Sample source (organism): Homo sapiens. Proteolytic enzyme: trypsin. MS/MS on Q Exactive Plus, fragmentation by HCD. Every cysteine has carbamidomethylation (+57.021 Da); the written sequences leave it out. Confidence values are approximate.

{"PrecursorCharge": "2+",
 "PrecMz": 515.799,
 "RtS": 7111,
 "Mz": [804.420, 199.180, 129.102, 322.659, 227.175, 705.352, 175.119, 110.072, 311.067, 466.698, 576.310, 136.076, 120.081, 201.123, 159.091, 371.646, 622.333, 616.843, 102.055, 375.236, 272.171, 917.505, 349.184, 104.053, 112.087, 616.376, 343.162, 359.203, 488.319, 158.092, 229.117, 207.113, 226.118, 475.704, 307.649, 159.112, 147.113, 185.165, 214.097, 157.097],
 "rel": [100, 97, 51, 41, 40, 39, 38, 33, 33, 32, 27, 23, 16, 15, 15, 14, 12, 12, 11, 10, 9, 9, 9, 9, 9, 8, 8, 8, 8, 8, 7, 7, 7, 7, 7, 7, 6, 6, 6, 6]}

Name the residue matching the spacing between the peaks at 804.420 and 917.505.
The gap comes to 113.085. The residue that fits is leucine or isoleucine (L/I), residue mass 113.084.

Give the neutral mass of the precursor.
M = (m/z − 1.00728) × 2 = 1029.583 Da.

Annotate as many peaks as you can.
102.055 is imm E, 112.087 is imm R-17, 158.092 is y1-17, 175.119 is y1, 199.180 is a2, 201.123 is LS internal, 227.175 is b2, 229.117 is VE internal, 343.162 is VEN internal, 349.184 is y3, 576.310 is y5, 705.352 is y6, 804.420 is y7, 917.505 is y8

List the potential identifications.
#1 LIVENLSSR [0.99]

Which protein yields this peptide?
Serine/arginine-rich splicing factor 4 (SRSF4, Q08170), residues 106 to 114 (other genes whose proteins hold it: 2).

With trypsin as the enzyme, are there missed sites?
None present.